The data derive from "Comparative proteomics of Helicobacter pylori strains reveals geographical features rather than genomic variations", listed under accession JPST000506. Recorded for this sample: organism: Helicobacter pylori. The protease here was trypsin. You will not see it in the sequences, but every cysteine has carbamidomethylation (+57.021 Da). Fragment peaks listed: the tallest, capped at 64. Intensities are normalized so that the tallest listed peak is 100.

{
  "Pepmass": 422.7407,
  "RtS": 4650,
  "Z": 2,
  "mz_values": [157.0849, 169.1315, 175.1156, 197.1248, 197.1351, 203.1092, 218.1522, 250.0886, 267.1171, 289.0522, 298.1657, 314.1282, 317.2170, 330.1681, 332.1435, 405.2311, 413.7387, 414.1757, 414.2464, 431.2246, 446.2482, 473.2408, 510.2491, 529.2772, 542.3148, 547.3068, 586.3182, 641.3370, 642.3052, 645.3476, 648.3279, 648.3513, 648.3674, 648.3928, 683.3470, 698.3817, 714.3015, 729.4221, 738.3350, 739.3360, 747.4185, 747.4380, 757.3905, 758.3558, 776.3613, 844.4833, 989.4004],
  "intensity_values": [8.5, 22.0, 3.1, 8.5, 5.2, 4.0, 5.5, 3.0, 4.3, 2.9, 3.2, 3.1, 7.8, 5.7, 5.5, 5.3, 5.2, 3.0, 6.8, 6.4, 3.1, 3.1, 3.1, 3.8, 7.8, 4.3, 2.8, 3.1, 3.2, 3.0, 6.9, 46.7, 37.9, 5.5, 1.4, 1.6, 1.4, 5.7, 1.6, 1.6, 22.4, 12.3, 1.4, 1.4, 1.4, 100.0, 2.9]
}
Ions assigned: 218.15 is y2 +AK; 317.22 is y3 +V; 547.31 is y5 +TE; 648.35 is y6 +T; 747.42 is y7 +V; 197.12 is b2 +PV; 698.38 is b7; 729.42 is y7-H2O; 510.25 is b5-H2O; 169.13 is a2; 413.74 is precursor-H2O++; 332.14 is TTE internal
First choice: PVTTEVAK
Conf.: high
Calculated monoisotopic mass: 843.4702 Da; Share of listed intensity explained: 34%; Bond coverage: 6 of 7; Protein's organism: Helicobacter pylori; Neutral mass: 843.467 Da; Termini: one end was not made by the enzyme; Order not fixed by the main ion series: T4-E5